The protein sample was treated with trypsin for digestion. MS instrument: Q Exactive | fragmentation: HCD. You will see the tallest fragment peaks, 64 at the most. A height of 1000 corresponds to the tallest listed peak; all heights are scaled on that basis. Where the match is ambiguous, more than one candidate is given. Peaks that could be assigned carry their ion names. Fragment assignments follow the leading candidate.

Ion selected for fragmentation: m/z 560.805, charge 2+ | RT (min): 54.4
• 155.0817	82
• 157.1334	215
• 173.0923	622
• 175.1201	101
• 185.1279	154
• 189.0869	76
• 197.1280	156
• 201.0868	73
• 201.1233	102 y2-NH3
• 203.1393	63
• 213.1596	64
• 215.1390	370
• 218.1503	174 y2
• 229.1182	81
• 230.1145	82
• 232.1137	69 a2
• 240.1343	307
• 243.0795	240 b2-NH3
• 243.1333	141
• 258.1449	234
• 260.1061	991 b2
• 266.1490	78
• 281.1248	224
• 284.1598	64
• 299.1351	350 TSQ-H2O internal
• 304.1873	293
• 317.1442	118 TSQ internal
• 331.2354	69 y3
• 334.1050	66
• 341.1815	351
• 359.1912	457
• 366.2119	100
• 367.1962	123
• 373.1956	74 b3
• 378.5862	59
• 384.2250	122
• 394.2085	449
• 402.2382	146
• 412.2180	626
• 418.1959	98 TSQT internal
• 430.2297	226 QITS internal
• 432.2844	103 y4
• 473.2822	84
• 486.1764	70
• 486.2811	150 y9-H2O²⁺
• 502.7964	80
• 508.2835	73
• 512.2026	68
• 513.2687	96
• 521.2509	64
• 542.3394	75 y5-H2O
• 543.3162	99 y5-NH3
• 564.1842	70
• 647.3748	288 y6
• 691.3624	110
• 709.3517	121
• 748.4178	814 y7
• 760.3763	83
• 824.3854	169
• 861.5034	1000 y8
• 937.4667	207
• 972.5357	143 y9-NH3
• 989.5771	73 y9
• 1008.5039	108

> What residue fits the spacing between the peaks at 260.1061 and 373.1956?
The gap equals 113.0895 and corresponds to leucine or isoleucine (L/I), which has a residue mass of 113.0841.

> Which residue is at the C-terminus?
That is lysine (K).

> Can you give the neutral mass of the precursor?
Evaluating 2 × (m/z − 1.00728) gives 1119.595 Da.

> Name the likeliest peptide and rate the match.
MQITSQTLAK
Confidence: 99%